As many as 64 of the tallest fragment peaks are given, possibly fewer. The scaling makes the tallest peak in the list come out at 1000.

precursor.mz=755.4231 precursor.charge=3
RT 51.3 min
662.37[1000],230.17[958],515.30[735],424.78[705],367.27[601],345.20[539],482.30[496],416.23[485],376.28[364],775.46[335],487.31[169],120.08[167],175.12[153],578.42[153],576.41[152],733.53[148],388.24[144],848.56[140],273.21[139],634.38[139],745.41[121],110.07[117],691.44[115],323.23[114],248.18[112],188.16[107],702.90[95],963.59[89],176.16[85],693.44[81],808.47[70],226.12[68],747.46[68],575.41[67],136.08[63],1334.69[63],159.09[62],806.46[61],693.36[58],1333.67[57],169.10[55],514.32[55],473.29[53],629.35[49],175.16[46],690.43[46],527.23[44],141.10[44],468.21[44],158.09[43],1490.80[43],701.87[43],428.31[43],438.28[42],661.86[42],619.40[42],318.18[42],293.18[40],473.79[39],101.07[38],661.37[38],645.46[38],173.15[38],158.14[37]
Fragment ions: 376.28 -> y1; 733.53 -> y2; 367.27 -> y2 2+; 848.56 -> y3; 424.78 -> y3 2+; 963.59 -> y4; 482.30 -> y4 2+; 661.37 -> y7 2+; 745.41 -> y9 2+; 345.20 -> b1; 416.23 -> b2; 515.30 -> b3; 662.37 -> b4; 775.46 -> b5; 473.29 -> y4-H2O 2+; 473.79 -> y4-NH3 2+; 388.24 -> a2; 487.31 -> a3; 634.38 -> a4; 747.46 -> a5; 141.10 -> PA-CO internal; 169.10 -> PA internal; 226.12 -> PAG internal; 318.18 -> AVF internal; 527.23 -> PAGWD internal; 120.08 -> imm F; 159.09 -> imm W; 230.17 -> tag ion; 661.86 -> y7 2+ isotope
Proposed peptide: [+229.1629]-DAVFIPAGWDN[+0.9840]DK[+229.1629]K[+229.1629], probability 99%
Molecular formula: C96[13C]12H165N20[15N]3O29
Intensity explained: 76%
Bond coverage: 10 of 13
Protein match: Cytoplasmic dynein 1 light intermediate chain 1 (Dync1li1, Q8R1Q8)
Measured neutral mass: 2263.247 Da
Order not fixed by the main ion series: P6-A7, G8-D10

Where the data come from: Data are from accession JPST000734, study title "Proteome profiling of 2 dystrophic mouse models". Organism of origin: Mus musculus. Conditions of this sample: strain: C57BL/6 background; material: tibialis anterior muscle; health: mixed: healthy and Duchenne muscular dystrophy models; time: 16 weeks of age; multiplexed genotypes: wild type, mdx, mdx52 (3 mice each); fraction: IEF fraction 20. The proteins were cleaved with trypsin. Spectra were acquired by HCD fragmentation; the instrument was Q Exactive.